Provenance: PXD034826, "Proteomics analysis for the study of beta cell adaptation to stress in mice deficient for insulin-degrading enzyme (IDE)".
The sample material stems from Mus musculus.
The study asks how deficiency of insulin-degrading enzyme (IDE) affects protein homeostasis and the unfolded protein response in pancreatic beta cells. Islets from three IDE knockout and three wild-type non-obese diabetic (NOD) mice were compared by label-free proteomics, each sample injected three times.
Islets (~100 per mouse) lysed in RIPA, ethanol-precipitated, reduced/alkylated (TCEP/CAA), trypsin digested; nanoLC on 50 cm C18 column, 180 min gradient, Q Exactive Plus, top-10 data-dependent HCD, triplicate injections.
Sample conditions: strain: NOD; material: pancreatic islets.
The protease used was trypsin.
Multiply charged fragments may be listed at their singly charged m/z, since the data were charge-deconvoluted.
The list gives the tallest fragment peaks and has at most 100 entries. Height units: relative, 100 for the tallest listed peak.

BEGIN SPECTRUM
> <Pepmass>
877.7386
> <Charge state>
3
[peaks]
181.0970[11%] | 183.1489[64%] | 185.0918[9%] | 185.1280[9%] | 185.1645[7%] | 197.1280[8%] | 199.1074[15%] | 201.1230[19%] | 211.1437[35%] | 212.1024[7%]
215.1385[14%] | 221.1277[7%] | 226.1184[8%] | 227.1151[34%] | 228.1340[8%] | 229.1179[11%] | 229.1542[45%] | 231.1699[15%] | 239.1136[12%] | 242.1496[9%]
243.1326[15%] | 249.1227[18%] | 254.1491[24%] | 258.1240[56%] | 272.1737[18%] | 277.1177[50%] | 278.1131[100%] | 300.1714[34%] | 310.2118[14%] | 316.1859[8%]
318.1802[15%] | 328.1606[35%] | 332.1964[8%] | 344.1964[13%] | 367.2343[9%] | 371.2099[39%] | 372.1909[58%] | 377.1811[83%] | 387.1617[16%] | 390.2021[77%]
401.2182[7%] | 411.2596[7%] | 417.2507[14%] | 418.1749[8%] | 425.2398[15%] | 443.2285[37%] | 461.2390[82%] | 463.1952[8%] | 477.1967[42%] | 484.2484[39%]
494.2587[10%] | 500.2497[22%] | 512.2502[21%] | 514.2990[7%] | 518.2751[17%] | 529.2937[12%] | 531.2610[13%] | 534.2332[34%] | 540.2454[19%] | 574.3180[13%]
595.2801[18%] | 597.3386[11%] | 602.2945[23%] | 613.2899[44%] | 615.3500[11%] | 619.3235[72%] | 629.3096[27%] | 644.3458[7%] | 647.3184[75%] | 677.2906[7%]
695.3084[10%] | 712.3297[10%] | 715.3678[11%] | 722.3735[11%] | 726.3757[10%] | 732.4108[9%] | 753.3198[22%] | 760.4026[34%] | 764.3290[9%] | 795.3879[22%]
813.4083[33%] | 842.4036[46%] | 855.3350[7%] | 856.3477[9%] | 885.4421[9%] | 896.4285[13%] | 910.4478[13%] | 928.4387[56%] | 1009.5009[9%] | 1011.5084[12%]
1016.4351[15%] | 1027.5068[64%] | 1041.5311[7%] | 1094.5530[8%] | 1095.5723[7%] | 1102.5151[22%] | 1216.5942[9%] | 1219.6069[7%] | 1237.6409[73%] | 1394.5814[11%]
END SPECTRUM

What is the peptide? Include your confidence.
YNVYPTYDFAC[Carbamidomethyl]PIVDSIEGVTHA [99%]

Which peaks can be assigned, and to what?
278.1131: b2, 377.1811: b3, 461.2390: VYPT internal, 1237.6409: y12, 619.3235: y12++, 1027.5068: y10, 928.4387: y9, 613.2899: y6, 477.1967: PTYD internal, 484.2484: y5, 328.1606: y3, 227.1151: y2, 813.4083: y8, 512.2502: a4, 540.2454: b4, 595.2801: y6-H2O, 1016.4351: b8, 425.2398: PIVD internal, 310.2118: PIV internal, 1394.5814: b11, 726.3757: y7, 1009.5009: y10-H2O

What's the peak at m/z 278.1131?
m/z 278.1131 is b2: the first 2 residues (YN), charge 1+.

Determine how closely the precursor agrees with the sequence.
The error is -2.3 ppm relative to the theoretical m/z of 877.7406.